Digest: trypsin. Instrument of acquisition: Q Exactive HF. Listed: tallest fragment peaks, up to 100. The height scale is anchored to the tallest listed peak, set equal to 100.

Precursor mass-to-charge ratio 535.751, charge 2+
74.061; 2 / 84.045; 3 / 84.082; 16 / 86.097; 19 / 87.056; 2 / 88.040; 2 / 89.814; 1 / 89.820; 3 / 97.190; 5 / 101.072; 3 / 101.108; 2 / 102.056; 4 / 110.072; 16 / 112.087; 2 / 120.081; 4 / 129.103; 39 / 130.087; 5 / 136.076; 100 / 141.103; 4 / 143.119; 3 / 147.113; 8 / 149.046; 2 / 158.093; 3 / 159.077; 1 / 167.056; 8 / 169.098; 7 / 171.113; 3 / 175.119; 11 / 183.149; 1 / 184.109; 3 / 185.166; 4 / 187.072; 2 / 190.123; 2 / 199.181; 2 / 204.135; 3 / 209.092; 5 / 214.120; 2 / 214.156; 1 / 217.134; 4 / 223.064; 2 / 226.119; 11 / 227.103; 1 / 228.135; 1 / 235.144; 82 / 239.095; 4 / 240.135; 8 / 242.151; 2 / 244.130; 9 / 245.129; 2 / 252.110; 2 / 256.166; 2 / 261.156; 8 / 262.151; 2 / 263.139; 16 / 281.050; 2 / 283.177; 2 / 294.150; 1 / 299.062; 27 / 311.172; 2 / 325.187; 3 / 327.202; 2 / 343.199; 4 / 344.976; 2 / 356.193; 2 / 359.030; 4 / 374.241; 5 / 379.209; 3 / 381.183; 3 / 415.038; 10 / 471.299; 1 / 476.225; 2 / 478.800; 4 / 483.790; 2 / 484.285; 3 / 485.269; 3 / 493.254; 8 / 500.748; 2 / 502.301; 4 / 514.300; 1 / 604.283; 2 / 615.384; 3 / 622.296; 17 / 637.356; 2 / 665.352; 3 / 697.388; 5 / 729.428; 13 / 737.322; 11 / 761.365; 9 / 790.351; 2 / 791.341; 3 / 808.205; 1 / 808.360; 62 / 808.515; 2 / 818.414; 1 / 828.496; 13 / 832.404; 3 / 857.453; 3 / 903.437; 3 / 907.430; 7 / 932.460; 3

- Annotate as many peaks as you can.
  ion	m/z
y1	175.12
y3	379.21
y4	493.25
y5	622.30
y6	737.32
y7	808.36
y8	907.43
b2	263.14
y1-NH3	158.09
y4-NH3	476.23
y5-H2O	604.28
y7-H2O	790.35
y7-NH3	791.34
b2-H2O	245.13
a2	235.14
VA-CO internal	143.12
AD-CO internal	159.08
VA internal	171.11
AD internal	187.07
Imm-E-H2O	84.05
Imm-N	87.06
Imm-D	88.04
Imm-E	102.06
Imm-R-NH3	112.09
Imm-F	120.08
Imm-Y	136.08

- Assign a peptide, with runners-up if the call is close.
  {"YVADENGFR": 0.99}

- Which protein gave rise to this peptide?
  Endocuticle structural glycoprotein Abd-2 (Abd-2, A0A222NTA3, Locusta migratoria), residues 100 to 108; it is shared, with other genes numbering 2.

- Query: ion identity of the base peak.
  mz=136.076; ion=Imm-Y; description=the immonium ion of tyrosine

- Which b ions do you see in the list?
  b2.